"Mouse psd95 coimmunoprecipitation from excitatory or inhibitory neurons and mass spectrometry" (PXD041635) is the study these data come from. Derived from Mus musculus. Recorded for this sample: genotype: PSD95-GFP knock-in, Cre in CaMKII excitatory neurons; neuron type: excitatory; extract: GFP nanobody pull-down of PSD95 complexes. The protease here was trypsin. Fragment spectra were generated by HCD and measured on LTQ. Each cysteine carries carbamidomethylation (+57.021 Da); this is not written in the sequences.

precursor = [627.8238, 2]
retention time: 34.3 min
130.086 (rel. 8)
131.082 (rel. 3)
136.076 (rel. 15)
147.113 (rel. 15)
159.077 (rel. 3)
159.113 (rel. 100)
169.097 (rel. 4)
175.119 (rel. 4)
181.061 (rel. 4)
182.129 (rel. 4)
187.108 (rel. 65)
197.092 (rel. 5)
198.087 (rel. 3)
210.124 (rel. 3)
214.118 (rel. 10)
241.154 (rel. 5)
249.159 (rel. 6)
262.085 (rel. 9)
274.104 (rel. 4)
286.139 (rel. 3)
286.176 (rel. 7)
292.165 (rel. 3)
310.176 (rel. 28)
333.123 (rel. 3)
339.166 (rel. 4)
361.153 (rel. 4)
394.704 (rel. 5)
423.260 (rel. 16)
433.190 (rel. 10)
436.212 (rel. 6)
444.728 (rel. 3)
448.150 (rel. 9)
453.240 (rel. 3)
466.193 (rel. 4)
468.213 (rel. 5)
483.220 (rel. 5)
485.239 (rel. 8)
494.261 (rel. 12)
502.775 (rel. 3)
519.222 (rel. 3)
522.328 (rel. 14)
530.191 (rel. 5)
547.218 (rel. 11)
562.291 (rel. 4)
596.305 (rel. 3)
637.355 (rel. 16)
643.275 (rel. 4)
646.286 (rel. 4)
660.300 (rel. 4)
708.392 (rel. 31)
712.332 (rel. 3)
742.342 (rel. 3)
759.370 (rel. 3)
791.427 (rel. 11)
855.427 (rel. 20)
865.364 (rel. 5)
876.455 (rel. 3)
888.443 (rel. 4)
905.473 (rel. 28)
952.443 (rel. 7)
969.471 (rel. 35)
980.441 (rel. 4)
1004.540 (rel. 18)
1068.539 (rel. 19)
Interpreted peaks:
ion	m/z
y1	147.113
y2	310.176
y3	423.260
y4	522.328
y5	637.355
y6	708.392
y7	855.427
y8	969.471
y8++	485.239
y9	1068.539
b2	187.108
b3	286.176
y1-NH3	130.086
y2-H2O	292.165
y7-CH4SO	791.427
y8-CH4SO	905.473
y8-NH3	952.443
y8-CH4SO++	453.240
y9-CH4SO	1004.540
b2-H2O	169.097
a2	159.113
internal-VN	214.118
internal-NM[+15.9949]	262.085
internal-ADV	286.139
internal-NM[+15.9949]A	333.123
internal-VNM[+15.9949]	361.153
internal-NM[+15.9949]AD	448.150
Y immonium	136.076
Ranked matches: {"SVVNM[+15.9949]ADVIYK": "99%"}
Formula: C55H91N13O18S
Monoisotopic mass: 1253.6326 Da
Share of listed intensity explained: 75%
Cleavages seen: 9 of 10
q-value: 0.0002
Protein match: Disintegrin and metalloproteinase domain-containing protein 22 (Adam22, Q9R1V6)
Location: 266-276
Residues whose order the peaks leave open: S1-V2